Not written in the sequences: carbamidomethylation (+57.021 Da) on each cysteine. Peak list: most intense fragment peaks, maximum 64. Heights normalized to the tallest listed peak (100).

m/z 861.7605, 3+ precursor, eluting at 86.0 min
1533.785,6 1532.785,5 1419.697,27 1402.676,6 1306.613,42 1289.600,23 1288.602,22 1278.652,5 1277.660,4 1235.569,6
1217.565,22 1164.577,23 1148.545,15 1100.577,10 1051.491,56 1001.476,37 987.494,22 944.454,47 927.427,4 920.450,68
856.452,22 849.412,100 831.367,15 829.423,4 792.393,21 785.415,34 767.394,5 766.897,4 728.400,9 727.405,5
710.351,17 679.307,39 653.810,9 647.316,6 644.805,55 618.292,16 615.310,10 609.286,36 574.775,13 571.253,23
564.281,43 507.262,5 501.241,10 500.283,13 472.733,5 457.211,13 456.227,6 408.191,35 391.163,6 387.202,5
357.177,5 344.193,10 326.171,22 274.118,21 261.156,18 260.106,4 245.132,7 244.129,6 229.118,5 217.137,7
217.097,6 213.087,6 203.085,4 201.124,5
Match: PDLMNPYLGFSALLMAGLDGVM(+15.99)NK
Reliability: uncertain
Other contenders: DPLMNPYLGFSALLMAGLDGVM(+15.99)NK [outside chance]
The peaks leave doubt about the order of one residue pair.
Observed mass: 2582.260 Da
Labelled peaks, assuming the first: 261.16 y2, 408.19 y3, 507.26 y4, 564.28 y5, 679.31 y6, 792.39 y7, 849.41 y8, 920.45 y9, 1051.49 y10, 1164.58 y11, 1277.66 y12, 213.09 b2, 326.17 b3, 457.21 b4, 571.25 b5, 831.37 b7, 944.45 b8, 1001.48 b9, 1148.55 b10, 1235.57 b11, 1306.61 b12, 1419.70 b13, 1532.79 b14, 244.13 y2-NH3, 344.19 y3-CH4SO, 391.16 y3-NH3, 500.28 y5-CH4SO, 615.31 y6-CH4SO, 785.42 y8-CH4SO, 856.45 y9-CH4SO, 987.49 y10-CH4SO, 1100.58 y11-CH4SO, 927.43 b8-NH3, 1217.57 b11-H2O, 1288.60 b12-H2O, 1402.68 b13-NH3, 201.12 internal DL-CO, 203.09 internal MA, 217.14 internal LM-CO, 229.12 internal DL, 245.13 internal LM, 260.11 internal MAG, 357.18 internal AGLD, 456.23 internal LMNP, 1278.65 y12+i, 1289.60 b12-H2O+i, 1533.79 b14+i

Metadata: The biological material was derived from Cupriavidus necator H16. The sample: strain: H16 (DSM 428); genome: GCA_000009285.2; material: whole cells; setting: chemostat steady state; medium: minimal medium, ammonium limitation (fructose carbon source); dilution rate: 0.20 per hour. Peptides were generated by digestion with trypsin. Run on Q Exactive HF, fragmented with HCD.